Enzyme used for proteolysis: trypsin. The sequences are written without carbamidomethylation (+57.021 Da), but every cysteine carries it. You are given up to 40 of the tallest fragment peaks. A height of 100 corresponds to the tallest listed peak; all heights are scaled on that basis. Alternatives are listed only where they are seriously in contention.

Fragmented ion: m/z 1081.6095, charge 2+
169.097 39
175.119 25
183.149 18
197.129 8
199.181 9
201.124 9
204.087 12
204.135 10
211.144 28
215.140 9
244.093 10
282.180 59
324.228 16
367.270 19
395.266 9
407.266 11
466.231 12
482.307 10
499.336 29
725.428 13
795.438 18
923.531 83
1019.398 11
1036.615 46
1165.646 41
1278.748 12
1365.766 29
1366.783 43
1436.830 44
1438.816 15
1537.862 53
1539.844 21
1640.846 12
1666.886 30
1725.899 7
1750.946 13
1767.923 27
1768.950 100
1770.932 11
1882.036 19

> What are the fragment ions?
923.531 y8
282.180 b3
1537.862 y14
1036.615 y9
1436.830 y13
1165.646 y10
169.097 b2
1666.886 y15
499.336 y4
1365.766 y12
211.144 internal PL
1767.923 y16
367.270 a4
183.149 internal PL-CO
324.228 internal PLI
725.428 y6
1750.946 y16-NH3
1278.748 y11
482.307 y4-NH3
201.124 internal SL
395.266 b4
215.140 internal IT
197.129 internal PV

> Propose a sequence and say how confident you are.
APLITETASLELPTPEPVRK
Probability: 99%